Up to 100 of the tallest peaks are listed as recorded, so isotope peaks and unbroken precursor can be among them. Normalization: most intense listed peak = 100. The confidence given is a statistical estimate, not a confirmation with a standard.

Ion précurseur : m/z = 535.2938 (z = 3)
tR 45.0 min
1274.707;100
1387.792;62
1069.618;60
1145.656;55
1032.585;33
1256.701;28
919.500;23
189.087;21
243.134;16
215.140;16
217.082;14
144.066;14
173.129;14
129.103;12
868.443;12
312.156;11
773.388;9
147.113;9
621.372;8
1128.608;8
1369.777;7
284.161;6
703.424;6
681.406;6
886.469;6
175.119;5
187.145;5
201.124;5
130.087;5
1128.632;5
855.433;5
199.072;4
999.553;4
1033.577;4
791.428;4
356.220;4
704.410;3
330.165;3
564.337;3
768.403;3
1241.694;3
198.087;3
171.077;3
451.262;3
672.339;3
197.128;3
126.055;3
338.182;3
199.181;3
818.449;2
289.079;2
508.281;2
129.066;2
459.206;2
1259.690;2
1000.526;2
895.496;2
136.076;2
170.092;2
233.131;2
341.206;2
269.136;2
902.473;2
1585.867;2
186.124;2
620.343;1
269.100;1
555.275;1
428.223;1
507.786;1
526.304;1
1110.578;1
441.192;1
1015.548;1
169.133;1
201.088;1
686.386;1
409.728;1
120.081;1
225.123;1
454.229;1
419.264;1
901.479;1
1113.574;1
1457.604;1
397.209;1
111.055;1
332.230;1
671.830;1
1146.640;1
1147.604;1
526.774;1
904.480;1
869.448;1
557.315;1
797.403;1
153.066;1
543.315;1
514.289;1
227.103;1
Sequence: DTIEIITDRQSGKK
Est. probability: 99%
Modified residues: none
Molecular formula: C67H118N20O25
Precursor mass error: +1.2 ppm
Bonds covered: 10 of 13
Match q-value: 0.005
Protein match: Heterogeneous nuclear ribonucleoproteins A2/B1 (HNRNPA2B1, P22626)
Location: 139-152
Organism: Homo sapiens
Fragment annotation: y1-H2O (129.10) | y1-NH3 (130.09) | y1 (147.11) | internal GK (186.12) | internal TI-CO (187.15) | a2 (189.09) | internal TI-H2O (197.13) | b2-H2O (199.07) | internal TI (215.14) | b2 (217.08) | internal IE-H2O (225.12) | internal IE (243.13) | b3-H2O (312.16) | b3 (330.17) | y3 (332.23) | internal IEI (356.22) | y7++ (409.73) | y4 (419.26) | b4-H2O (441.19) | b4 (459.21) | y9-H2O++ (507.79) | y9-NH3++ (508.28) | y10-H2O++ (564.34) | y6-NH3 (686.39) | y6 (703.42) | b7-H2O (768.40) | y7 (818.45) | y8-H2O (901.48) | y8-NH3 (902.47) | y8 (919.50) | y9-NH3 (1015.55) | y9 (1032.59) | y10-NH3 (1128.63) | y10 (1145.66) | y11-H2O (1256.70) | y11 (1274.71) | y12-H2O (1369.78) | y12 (1387.79)

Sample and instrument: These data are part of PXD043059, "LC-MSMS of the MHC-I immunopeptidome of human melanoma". The biological source of the sample is Homo sapiens. Conditions of this sample: extract: MHC class I immunoprecipitated peptides. Undigested sample; no protease applied. MS used: orbitrap.